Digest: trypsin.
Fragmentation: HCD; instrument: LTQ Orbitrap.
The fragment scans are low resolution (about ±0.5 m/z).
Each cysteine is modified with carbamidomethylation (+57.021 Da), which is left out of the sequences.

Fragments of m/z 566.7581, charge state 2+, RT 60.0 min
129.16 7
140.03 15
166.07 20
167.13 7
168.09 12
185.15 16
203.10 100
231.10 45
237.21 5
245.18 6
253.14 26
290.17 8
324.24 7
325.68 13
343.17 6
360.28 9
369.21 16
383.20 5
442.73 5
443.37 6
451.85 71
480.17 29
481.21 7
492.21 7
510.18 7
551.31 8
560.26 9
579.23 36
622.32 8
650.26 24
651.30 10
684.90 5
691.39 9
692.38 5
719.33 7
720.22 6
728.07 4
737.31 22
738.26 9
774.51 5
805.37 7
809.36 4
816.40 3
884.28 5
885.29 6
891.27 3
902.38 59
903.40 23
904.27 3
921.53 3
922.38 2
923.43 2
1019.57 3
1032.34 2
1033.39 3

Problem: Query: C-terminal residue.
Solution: F, phenylalanine.

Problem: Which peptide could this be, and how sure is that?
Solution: TEPNMHVASF (99%)

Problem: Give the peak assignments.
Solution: y1 = 166.07, y2 = 253.14, y3 = 324.24, y5 = 560.26, y6 = 691.39, y7 = 805.37, y8 = 902.38, y8++ = 451.85, b2 = 231.10, b7 = 809.36, y8-H2O++ = 442.73, a2 = 203.10, y8 13C = 903.40

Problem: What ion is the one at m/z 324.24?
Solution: The signal at m/z 324.24 corresponds to y3, namely the last 3 residues (ASF), charge 1+.

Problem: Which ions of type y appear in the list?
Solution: y1, y2, y3, y5, y6, y7 and y8.

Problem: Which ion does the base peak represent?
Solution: Assignment for m/z 203.10: a2, i.e. the first 2 residues (TE), charge 1+, minus CO.